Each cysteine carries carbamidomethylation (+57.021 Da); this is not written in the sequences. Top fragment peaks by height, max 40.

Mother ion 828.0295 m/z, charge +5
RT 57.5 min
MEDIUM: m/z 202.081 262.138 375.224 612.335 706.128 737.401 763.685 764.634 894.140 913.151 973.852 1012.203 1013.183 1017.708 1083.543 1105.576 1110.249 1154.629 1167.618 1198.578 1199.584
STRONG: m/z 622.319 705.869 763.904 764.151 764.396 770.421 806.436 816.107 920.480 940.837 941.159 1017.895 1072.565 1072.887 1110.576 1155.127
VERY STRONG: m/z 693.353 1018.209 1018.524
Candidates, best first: {"SNNFQKPKPTKGKAEAHFSLVHYAGTVDYNIAGW[+3.9949]LDK": "tentative"}
Precursor neutral mass: 4135.111 Da
Ion assignments: 202.081: b2, 262.138: y2, 375.224: y3, 622.319: y5, 693.353: y6, 806.436: y7, 920.480: y8, 1018.524: b28^3+, 1072.887: b29^3+, 1083.543: y9, 1198.578: y10, 1199.584: y10 M+1

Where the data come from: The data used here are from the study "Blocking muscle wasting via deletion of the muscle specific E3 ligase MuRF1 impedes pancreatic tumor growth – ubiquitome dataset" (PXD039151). Sampled organism(s): Mus musculus. Recorded for this sample: material: tibialis anterior muscle (pooled); extract: diGly (K-ε-GG) ubiquitin remnant peptide enrichment. The digestion used trypsin. Fragmentation by HCD; spectra measured on Orbitrap Fusion Lumos.